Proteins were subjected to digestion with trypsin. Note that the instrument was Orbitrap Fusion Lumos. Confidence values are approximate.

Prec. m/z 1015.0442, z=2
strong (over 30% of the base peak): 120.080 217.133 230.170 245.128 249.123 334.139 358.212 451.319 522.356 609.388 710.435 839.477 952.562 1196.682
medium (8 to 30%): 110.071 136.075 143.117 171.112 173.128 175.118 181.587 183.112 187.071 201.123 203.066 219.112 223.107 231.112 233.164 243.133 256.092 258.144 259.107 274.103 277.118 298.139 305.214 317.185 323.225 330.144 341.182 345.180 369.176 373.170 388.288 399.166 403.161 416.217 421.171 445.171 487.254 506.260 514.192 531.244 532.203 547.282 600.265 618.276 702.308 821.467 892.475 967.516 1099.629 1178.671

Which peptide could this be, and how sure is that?
EFADSLGIPFLETSAK(tmtpro) - firm

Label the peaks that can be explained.
1196.68: y8+, 451.32: y1+, 710.44: y4+, 245.13: int. PF, 609.39: y3+, 120.08: Imm-F, 522.36: y2+, 217.13: int. PF-CO, 334.14: int. FAD, 839.48: y5+, 358.21: int. IPF, 249.12: a2+, 952.56: y6+, 305.21: cleaved tag, 256.09: int. ADS-H2O, 258.14: int. SLG, 274.10: int. ADS, 187.07: int. AD, 373.17: int. DSLG, 173.13: int. SL-CO, 201.12: int. SL, 487.25: int. PFLE, 277.12: b2+, 330.14: b3-H2O+, 143.12: int. LG-CO, 203.07: int. DS, 259.11: b2-H2O+, 532.20: b5-H2O+, 445.17: b4-H2O+, 243.13: int. LE, 183.11: int. SL-H2O, 1099.63: y7+, 219.11: int. FA, 702.31: b7-H2O+, 1178.67: y8-H2O+, 821.47: y5-H2O+, 171.11: int. LG, 421.17: int. FADS

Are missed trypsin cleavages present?
Missed sites: 0.

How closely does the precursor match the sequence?
Compared with the calculated m/z (1015.0443), the error amounts to -0.1 ppm.

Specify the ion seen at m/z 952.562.
m/z 952.562 is y6+: the last 6 residues (LETSAK), charge 1+.